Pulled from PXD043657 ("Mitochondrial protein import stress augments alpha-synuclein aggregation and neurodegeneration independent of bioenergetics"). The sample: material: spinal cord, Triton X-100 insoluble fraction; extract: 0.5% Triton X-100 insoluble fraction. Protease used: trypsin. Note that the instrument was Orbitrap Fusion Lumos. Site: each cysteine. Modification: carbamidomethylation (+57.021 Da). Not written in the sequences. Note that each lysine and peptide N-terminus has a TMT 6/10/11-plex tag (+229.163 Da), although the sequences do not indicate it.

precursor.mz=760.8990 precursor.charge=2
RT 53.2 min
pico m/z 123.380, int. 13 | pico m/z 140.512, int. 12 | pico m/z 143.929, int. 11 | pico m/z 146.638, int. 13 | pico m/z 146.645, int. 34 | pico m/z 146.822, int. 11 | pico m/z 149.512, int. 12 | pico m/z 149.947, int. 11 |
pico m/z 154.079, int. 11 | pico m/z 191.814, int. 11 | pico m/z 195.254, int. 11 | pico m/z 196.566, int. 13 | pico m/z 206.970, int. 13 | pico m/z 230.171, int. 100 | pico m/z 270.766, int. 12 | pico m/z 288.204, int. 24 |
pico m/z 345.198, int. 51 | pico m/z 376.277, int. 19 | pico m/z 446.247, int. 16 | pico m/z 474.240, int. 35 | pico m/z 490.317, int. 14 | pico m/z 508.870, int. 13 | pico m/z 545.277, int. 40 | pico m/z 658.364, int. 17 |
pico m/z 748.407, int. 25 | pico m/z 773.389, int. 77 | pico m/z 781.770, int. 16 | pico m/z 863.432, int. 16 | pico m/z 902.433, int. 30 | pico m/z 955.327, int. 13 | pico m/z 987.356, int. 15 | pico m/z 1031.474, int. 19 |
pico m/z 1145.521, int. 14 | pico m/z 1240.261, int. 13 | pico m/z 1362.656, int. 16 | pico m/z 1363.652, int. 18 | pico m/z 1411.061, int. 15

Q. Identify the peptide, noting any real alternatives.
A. DEALDEENK
P(correct): 99%

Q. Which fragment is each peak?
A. 376.277 y1, 490.317 y2, 748.407 y4, 863.432 y5, 345.198 b1, 474.240 b2, 545.277 b3, 658.364 b4, 773.389 b5, 902.433 b6, 1031.474 b7, 1145.521 b8, 446.247 a2, 230.171 intact tag